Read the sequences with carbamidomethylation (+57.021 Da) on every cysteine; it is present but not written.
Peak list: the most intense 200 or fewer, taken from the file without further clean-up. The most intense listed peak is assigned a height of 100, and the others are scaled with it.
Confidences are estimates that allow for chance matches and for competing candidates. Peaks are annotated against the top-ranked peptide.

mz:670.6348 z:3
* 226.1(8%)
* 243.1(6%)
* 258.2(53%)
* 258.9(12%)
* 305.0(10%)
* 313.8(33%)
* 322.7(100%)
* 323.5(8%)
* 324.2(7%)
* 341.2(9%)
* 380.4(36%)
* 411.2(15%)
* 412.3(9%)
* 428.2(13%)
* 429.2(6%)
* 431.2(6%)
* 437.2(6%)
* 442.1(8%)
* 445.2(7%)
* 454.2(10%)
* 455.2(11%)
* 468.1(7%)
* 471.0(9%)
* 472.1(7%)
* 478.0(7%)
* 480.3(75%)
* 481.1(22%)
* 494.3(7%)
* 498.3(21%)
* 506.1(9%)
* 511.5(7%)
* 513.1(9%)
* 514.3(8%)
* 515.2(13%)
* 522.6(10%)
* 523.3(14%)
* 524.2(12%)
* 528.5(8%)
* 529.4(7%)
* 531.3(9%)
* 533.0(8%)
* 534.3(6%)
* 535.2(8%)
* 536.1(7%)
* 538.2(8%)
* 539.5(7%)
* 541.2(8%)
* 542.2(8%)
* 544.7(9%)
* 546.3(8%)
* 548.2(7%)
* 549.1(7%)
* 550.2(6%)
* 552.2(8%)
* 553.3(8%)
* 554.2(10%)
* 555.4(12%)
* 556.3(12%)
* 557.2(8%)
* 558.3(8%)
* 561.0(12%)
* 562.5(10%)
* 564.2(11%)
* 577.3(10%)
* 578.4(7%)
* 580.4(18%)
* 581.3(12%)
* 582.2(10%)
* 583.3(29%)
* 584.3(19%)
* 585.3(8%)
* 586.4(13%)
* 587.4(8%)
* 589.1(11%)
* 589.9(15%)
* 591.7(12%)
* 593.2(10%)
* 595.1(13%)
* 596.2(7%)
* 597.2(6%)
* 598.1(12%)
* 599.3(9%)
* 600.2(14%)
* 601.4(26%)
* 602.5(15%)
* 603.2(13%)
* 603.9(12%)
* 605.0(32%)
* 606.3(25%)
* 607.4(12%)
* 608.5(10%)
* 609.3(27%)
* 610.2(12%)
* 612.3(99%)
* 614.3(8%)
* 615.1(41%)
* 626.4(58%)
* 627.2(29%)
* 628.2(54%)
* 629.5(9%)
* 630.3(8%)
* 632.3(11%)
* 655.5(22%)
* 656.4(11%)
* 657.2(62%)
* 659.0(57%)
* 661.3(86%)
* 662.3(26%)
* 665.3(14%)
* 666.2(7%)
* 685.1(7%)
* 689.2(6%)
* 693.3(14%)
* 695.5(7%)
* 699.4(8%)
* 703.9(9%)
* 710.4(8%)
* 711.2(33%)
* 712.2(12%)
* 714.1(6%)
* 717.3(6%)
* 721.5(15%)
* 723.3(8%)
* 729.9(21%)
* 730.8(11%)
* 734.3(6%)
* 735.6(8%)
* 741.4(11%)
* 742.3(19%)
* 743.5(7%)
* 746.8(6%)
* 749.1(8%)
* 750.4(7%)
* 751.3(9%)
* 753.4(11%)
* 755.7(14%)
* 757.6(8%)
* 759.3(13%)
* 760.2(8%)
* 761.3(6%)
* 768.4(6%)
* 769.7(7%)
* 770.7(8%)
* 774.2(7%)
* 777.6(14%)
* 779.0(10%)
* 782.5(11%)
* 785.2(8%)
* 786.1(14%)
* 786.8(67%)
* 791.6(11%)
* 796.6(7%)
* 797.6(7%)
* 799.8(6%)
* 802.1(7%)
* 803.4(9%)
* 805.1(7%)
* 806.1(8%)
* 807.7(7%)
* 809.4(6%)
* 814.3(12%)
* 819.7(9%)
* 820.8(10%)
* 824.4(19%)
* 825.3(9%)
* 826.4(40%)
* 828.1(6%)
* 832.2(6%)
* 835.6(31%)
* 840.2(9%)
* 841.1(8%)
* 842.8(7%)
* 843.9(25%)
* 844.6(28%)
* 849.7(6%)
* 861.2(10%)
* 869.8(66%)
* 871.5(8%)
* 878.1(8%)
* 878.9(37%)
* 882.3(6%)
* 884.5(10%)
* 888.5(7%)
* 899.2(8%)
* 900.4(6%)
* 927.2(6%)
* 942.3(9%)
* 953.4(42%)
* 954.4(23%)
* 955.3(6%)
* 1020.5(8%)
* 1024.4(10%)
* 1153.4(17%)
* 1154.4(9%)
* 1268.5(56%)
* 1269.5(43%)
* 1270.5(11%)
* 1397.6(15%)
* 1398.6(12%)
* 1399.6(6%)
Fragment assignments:
ion	m/z
y2-98 or b3^2	258.2
b5^2	380.4
y4-98	428.2
b3	515.2
b9^2	600.2
y10^2	626.4
b5	759.3
y13^2	826.4
b14-98^2	869.8
Candidates, best first:
#1 DY(+79.97)RFPPIETREGIT(+79.97)R (highly likely, 85%)
#2 DY(+79.97)RFPPIET(+79.97)REGITR (less likely, 10%)
Localization is not certain.
PTMs: phosphorylation on Y2 and phosphorylation on T14
Monoisotopic mass: 2008.8809 Da
Error: +0.8 ppm
Explained intensity: 10%
Bonds covered: 4 of 14
Source protein: SR-related and CTD-associated factor 8 (Scaf8, Q6DID3)
Organism: Mus musculus
Neutral mass: 2008.883 Da
Stretches of unproven order: D1-Y2, F4-P5, P6-T9, R10-R15

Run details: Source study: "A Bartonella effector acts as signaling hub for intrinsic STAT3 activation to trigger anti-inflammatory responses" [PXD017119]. Sampled organism(s): Mus musculus. Recorded for this sample: strain: JAWS II; extract: TiO2 phosphopeptide enrichment. Analysis was carried out on LTQ Orbitrap Elite. The fragment scans are low resolution (about ±0.5 m/z).